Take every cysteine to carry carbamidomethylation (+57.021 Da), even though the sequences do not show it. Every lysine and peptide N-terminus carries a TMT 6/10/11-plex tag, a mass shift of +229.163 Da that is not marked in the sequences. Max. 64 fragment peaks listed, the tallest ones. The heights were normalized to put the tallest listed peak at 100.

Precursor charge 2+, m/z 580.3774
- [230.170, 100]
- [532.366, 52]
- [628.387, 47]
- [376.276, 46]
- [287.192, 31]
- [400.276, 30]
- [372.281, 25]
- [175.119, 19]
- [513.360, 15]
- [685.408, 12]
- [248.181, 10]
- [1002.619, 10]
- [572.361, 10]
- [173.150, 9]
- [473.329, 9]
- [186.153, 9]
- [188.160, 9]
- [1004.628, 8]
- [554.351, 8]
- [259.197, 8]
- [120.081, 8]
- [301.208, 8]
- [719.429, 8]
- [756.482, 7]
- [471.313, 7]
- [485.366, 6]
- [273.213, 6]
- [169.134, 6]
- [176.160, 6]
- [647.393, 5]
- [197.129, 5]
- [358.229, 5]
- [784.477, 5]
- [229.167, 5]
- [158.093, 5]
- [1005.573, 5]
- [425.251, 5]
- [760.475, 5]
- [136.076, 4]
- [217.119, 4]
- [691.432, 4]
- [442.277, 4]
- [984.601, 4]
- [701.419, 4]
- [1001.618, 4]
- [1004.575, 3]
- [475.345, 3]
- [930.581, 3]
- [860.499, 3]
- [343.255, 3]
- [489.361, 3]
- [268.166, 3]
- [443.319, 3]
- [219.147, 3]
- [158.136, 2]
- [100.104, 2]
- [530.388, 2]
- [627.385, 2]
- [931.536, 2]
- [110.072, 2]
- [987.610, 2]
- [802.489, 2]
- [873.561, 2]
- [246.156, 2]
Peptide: GIIDGVK (prob. 0.80); alternatively GLLDGVK (prob. 0.20)
I/L variants: identical fragment masses.
Observed mass: 1158.740 Da
Peak labels (first sequence):
230.170  tag ion
259.197  a1
287.192  b1
372.281  a2
376.276  y1
400.276  b2
475.345  y2
485.366  a3
513.360  b3
532.366  y3
628.387  b4
647.393  y4
685.408  b5
756.482  a6
760.475  y5
784.477  b6
873.561  y6
Apparently also in the isolation window: AGLTFPVAR, 2+, precursor 580.85. Ions: y1 175.119, y2 246.156, b2 358.229, y4 442.277, b3 471.313, b4 572.361, b5 719.429, y8 860.499

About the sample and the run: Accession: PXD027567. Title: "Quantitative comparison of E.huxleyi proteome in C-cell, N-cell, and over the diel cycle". organism=Emiliania huxleyi. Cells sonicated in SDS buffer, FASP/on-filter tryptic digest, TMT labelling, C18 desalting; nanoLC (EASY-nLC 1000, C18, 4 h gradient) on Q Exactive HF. Proteolysis was carried out with trypsin. These are HCD spectra acquired on Q Exactive HF.